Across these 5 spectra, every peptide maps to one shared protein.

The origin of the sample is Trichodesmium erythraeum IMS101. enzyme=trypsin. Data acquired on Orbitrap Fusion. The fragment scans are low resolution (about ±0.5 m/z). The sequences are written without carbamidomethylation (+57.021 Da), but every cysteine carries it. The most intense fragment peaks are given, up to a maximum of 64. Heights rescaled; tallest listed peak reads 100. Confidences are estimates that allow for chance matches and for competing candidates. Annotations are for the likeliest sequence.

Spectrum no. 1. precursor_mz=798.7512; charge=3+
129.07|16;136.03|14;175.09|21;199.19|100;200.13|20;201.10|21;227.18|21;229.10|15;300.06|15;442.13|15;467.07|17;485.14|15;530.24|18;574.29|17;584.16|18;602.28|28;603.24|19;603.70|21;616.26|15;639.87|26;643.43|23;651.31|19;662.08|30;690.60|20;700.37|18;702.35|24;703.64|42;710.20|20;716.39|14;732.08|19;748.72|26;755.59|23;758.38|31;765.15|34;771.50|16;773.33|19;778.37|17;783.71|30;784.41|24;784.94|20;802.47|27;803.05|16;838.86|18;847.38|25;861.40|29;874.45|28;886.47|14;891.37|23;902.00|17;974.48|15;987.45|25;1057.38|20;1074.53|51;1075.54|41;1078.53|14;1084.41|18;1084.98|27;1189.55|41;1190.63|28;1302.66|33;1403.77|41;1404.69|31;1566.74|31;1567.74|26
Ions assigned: 175.09 -> y1 +R, 530.24 -> y4 +IIE, 643.43 -> y5 +I, 758.38 -> y6 +D, 886.47 -> y7 +K, 987.45 -> y8 +T, 1074.53 -> y9 +S, 1189.55 -> y10 +D, 1302.66 -> y11 +I, 1403.77 -> y12 +T, 702.35 -> y12++, 1566.74 -> y13 +Y, 783.71 -> y13++, 891.37 -> y15++ +DV, 1084.98 -> y20++, 227.18 -> b2 +LI, 442.13 -> b5 +GGT, 603.70 -> b12++, 199.19 -> a2, 136.03 -> Y immonium, 1075.54 -> y9 M+1, 1190.63 -> y10 M+1, 1404.69 -> y12 M+1, 1567.74 -> y13 M+1
Shortlist:
  LIGGTGDDVYTIDSTKDIIIER, high

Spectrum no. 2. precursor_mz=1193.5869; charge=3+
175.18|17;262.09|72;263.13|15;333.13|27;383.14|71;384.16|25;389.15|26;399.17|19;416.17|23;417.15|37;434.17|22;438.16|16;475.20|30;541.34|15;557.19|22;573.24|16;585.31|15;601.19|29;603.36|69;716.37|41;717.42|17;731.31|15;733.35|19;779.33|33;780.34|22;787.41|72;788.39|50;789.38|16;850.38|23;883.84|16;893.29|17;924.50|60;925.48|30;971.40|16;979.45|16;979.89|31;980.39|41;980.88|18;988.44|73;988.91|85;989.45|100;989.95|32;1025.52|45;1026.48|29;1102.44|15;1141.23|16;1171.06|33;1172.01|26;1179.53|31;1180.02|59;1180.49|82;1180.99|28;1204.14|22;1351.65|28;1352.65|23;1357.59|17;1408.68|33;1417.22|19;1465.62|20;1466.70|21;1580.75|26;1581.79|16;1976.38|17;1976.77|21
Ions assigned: 175.18 -> y1 +R, 475.20 -> y4 +NVS, 603.36 -> y5 +Q, 716.37 -> y6 +L, 787.41 -> y7 +A, 924.50 -> y8 +H, 1025.52 -> y9 +T, 1351.65 -> y12 +PTQ, 1408.68 -> y13 +G, 1465.62 -> y14 +G, 733.35 -> y14++, 883.84 -> y17++ +ADN, 988.91 -> y19++ +PL, 1102.44 -> y21++ +LD, 1180.02 -> y23++ +PG, 333.13 -> b3 +FNA, 434.17 -> b4 +T, 850.38 -> b8, 585.31 -> y5-H2O, 979.45 -> y19-H2O++, 416.17 -> b4-H2O, 417.15 -> b4-NH3, 731.31 -> b7-H2O, 989.45 -> b10-NH3, 1357.59 -> b14-H2O, 262.09 -> y2 or b2, 717.42 -> y6 M+1, 925.48 -> y8 M+1, 1026.48 -> y9 M+1, 1352.65 -> y12 M+1, 1466.70 -> y14 M+1
Shortlist:
  FNATSDITGVTNPGLDPLADNGGPTQTHALQNVSR, high

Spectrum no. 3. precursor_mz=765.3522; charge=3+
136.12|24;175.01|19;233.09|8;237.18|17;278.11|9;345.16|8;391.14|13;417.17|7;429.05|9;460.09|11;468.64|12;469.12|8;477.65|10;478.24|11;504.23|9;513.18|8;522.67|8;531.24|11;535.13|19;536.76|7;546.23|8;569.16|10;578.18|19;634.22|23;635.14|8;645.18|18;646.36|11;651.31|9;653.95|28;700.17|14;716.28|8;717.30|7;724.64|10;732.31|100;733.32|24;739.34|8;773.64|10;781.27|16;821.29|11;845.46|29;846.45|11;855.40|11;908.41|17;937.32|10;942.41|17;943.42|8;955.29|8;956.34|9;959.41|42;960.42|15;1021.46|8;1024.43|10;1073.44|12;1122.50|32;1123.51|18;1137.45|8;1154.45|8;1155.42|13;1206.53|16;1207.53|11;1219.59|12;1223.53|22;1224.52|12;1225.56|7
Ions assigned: 175.01 -> y1 +R, 417.17 -> y3 +LE, 531.24 -> y4 +N, 645.18 -> y5 +N, 732.31 -> y6 +S, 845.46 -> y7 +L, 959.41 -> y8 +N, 1122.50 -> y9 +Y, 1223.53 -> y10 +T, 651.31 -> b6, 513.18 -> y4-H2O, 942.41 -> y8-NH3, 1206.53 -> y10-NH3, 535.13 -> b5-NH3, 634.22 -> b6-NH3, 781.27 -> b7-NH3, 955.29 -> b9-NH3, 1154.45 -> b11-H2O, 1155.42 -> b11-NH3, 716.28 -> b13-H2O++, 136.12 -> Y immonium, 635.14 -> b6-NH3 M+1, 733.32 -> y6 M+1, 846.45 -> y7 M+1, 943.42 -> y8-NH3 M+1, 960.42 -> y8 M+1, 1123.51 -> y9 M+1, 1207.53 -> y10-NH3 M+1, 1224.52 -> y10 M+1
Shortlist:
  QGNDHVM(ox)SSVTYNLSNNLER, high

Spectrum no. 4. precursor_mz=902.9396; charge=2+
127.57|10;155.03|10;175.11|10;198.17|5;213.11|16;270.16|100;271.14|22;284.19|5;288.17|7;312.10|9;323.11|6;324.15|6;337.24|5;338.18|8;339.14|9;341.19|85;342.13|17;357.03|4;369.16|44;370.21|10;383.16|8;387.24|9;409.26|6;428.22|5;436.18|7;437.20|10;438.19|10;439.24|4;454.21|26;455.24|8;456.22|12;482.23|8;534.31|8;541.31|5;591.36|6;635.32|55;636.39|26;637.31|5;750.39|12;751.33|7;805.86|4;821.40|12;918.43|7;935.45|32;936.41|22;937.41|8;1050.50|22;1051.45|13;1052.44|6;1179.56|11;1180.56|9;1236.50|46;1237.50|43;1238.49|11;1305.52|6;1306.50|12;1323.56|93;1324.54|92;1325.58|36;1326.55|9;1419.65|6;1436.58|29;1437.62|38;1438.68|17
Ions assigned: 175.11 -> y1 +R, 288.17 -> y2 +L, 387.24 -> y3 +V, 534.31 -> y4 +F, 635.32 -> y5 +T, 750.39 -> y6 +D, 821.40 -> y7 +A, 935.45 -> y8 +N, 1050.50 -> y9 +D, 1179.56 -> y10 +E, 1236.50 -> y11 +G, 1323.56 -> y12 +S, 1436.58 -> y13 +I, 155.03 -> b2 +GP, 369.16 -> b4 +DV, 482.23 -> b5 +I, 918.43 -> y8-NH3, 1305.52 -> y12-H2O, 1306.50 -> y12-NH3, 1419.65 -> y13-NH3, 341.19 -> a4, 454.21 -> a5, 541.31 -> a6, 270.16 -> b3 or y2-H2O, 636.39 -> y5 M+1, 751.33 -> y6 M+1, 936.41 -> y8 M+1, 1051.45 -> y9 M+1, 1180.56 -> y10 M+1, 1237.50 -> y11 M+1, 1324.54 -> y12 M+1
Shortlist:
  GPDVISGEDNADTFVLR, high

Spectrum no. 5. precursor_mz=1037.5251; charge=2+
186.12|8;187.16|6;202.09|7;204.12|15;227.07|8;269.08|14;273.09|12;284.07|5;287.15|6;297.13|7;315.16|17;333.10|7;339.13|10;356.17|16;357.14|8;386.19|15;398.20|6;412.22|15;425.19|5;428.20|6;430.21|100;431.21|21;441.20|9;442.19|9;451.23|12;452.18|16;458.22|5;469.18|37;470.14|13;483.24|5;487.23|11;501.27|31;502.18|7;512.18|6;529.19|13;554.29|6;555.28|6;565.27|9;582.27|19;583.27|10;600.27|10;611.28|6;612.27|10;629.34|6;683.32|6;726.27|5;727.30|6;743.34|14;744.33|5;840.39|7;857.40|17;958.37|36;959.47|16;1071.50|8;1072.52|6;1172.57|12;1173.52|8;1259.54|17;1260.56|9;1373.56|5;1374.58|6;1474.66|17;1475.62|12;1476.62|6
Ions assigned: 204.12 -> y2 +GK, 333.10 -> y3 +E, 430.21 -> y4 +P, 501.27 -> y5 +A, 629.34 -> y6 +Q, 743.34 -> y7 +N, 857.40 -> y8 +N, 958.37 -> y9 +T, 1071.50 -> y10 +I, 1172.57 -> y11 +T, 1259.54 -> y12 +S, 1373.56 -> y13 +N, 1474.66 -> y14 +T, 315.16 -> b3 +LSN, 386.19 -> b4 +A, 487.23 -> b5 +T, 600.27 -> b6 +I, 186.12 -> y2-H2O, 412.22 -> y4-H2O, 483.24 -> y5-H2O, 611.28 -> y6-H2O, 612.27 -> y6-NH3, 726.27 -> y7-NH3, 840.39 -> y8-NH3, 297.13 -> b3-H2O, 469.18 -> b5-H2O, 582.27 -> b6-H2O, 683.32 -> b7-H2O, 287.15 -> a3, 431.21 -> y4 M+1, 502.18 -> y5 M+1, 744.33 -> y7 M+1, 959.47 -> y9 M+1, 1072.52 -> y10 M+1, 1173.52 -> y11 M+1, 1260.56 -> y12 M+1, 1475.62 -> y14 M+1
Shortlist:
  LSNATITNSTITNNQAPEGK, high

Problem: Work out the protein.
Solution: Periplasmic protein TonB links inner and outer membranes-like (Tery_2593, Q111N4).

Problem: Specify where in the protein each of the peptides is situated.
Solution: LSNATITNSTITNNQAPEGK (235-254), FNATSDITGVTNPGLDPLADNGGPTQTHALQNVSR (308-342), GPDVISGEDNADTFVLR (612-628), QGNDHVMSSVTYNLSNNLER (862-881), LIGGTGDDVYTIDSTKDIIIER (955-976).

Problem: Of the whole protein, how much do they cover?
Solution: Coverage by residue: 114 of 1197 (10%).